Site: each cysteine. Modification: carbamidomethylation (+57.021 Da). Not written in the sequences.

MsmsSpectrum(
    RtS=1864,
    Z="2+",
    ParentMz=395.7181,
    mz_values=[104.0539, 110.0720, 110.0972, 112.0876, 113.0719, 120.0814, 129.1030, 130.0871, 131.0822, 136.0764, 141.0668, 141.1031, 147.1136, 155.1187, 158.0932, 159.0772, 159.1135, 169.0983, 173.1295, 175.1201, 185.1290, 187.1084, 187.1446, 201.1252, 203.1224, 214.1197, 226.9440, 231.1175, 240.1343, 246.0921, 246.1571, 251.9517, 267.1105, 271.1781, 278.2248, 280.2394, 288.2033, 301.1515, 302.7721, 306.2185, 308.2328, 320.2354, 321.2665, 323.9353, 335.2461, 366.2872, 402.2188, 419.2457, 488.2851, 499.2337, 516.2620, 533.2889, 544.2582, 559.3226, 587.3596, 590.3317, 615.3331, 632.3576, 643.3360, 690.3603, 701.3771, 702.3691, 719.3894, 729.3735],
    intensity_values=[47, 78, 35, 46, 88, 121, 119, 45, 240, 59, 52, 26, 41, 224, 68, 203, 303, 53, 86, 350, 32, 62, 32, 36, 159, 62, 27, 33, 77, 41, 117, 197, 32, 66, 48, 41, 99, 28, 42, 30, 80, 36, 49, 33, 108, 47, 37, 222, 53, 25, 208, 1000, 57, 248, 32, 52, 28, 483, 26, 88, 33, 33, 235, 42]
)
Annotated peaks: 175.12 y1 +R, 288.20 y2 +L, 419.25 y3 +M, 533.29 y4 +N, 632.36 y5 +V, 719.39 y6 +S, 159.08 b2 +AS, 158.09 y1-NH3, 271.18 y2-NH3, 402.22 y3-NH3, 516.26 y4-NH3, 615.33 y5-NH3, 701.38 y6-H2O, 702.37 y6-NH3, 141.07 b2-H2O, 240.13 b3-H2O, 131.08 a2, 159.11 int SV-CO, 169.10 int SV-H2O, 187.11 int SV, 214.12 int VN, 246.09 int NM, 301.15 int SVN, 104.05 Imm-M, 112.09 Imm-R-NH3
Candidates: {"ASVNMLR": 0.99}
Elemental formula: C32H59N11O10S
Theoretical neutral mass: 789.4167 Da
Explained intensity: 60%
Backbone bonds with an ion: 6 of 6
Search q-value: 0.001
Precursor neutral mass: 789.422 Da

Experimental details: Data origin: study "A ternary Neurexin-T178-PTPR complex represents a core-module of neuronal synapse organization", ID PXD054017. Organisms in this study: Mus musculus and Rattus norvegicus. The protein sample was treated with trypsin for digestion. Fragmentation | HCD.